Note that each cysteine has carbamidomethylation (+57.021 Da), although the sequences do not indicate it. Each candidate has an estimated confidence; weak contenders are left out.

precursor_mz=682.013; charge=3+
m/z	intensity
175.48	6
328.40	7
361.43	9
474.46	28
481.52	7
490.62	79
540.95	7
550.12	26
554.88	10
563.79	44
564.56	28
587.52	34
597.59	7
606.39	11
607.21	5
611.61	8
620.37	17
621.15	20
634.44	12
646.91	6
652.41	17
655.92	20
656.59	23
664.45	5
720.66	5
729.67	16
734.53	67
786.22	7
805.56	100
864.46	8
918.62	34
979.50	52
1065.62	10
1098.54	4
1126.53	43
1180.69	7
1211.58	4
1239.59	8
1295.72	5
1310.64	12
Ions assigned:
| m/z | ion |
|---|---|
| 361.43 | y3 |
| 474.46 | y4 |
| 481.52 | b9-H2O++ |
| 490.62 | b9++ |
| 554.88 | b10-H2O++ |
| 563.79 | b10++ |
| 587.52 | y5 |
| 611.61 | b11-H2O++ |
| 620.37 | b11++ |
| 634.44 | b6-H2O |
| 646.91 | b12-H2O++ |
| 652.41 | b6 |
| 655.92 | b12++ |
| 720.66 | b13-H2O++ |
| 729.67 | b13++ |
| 734.53 | y6 |
| 786.22 | b14++ |
| 805.56 | y7 |
| 864.46 | b8 |
| 918.62 | y8 |
| 979.50 | b9 |
| 1065.62 | y9 |
| 1098.54 | a10 |
| 1126.53 | b10 |
| 1180.69 | y10 |
| 1239.59 | b11 |
| 1295.72 | y11 |
| 1310.64 | b12 |
Best match: HRAEGTPDDFLAFLIADR 99%
Chemical formula: C91H138N26O28; Theoretical neutral mass: 2043.0174 Da; Bond coverage: 10 of 17; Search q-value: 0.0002

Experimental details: Recorded for this sample: run type: fraction series; organism: Candidatus Nanohaloarchaeum antarcticus with Halorubrum lacusprofundi (enrichment co-culture); material: cells (whole cell protein extract); extract: SDS-PAGE gel slice, in-gel trypsin digest; fraction: gel slice below 52 kDa. The protease used was trypsin. For these measurements the instrument was Orbitrap Fusion Lumos. Fragments were measured at unit resolution, so match them within 0.5 m/z.